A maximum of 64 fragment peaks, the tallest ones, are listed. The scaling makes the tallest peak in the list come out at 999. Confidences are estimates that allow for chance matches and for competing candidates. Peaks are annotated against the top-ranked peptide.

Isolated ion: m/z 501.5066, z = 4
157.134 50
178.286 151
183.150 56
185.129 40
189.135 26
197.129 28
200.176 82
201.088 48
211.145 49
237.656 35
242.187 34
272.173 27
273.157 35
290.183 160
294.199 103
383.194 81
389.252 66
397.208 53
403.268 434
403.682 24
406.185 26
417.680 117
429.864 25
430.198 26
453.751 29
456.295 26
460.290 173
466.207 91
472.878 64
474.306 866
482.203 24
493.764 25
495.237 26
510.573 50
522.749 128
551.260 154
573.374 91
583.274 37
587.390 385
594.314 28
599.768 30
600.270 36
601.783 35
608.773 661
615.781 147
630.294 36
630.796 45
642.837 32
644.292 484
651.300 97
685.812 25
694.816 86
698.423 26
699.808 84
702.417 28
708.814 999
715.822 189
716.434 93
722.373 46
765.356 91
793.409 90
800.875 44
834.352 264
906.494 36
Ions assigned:
ion	m/z
y1+	189.135
y2+	290.183
y3+	403.268
y4+	474.306
y4++	237.656
y5+	587.390
y5++	294.199
y6+	716.434
b5+	482.203
b9+	834.352
b9++	417.680
b10++	466.207
b11++	522.749
b12++	551.260
b13++	608.773
b13+++	406.185
b14++	644.292
b14+++	429.864
b15++	708.814
b15+++	472.878
b16++	765.356
b16+++	510.573
b17++	800.875
y2-H2O+	272.173
y2-NH3+	273.157
y4-H2O+	456.295
y6-H2O+	698.423
b13-H2O++	599.768
b15-H2O++	699.808
IA-CO internal	157.134
PL-CO internal	183.150
IA internal	185.129
AE internal	201.088
PL internal	211.145
PLGD internal	383.194
PLGDAE internal	583.274
b14+++ iso1	430.198
b13-H2O++ iso1	600.270
Top hit: AGTHDSHGAPLGDAEIALTR(+14.02)
How sure: very likely
PTMs: methylation on R20 | Theoretical neutral mass: 2001.9868 Da | Error: +5.2 ppm | Backbone bonds with an ion: 12 of 19 | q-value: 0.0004 | Source protein: Transketolase 1 (tktA, P27302) | Position in protein: 255-274 | Organism: Escherichia coli | Observed mass: 2001.997 Da | Stretches of unproven order: A1-D5, S6-A9

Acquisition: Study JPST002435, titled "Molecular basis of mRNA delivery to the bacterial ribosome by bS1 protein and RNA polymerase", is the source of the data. Origin (species): Escherichia coli. Experimental condition: fraction: peptide SEC fraction 8. The proteins were cleaved with trypsin. Fragmentation: HCD; instrument: Orbitrap Fusion Lumos.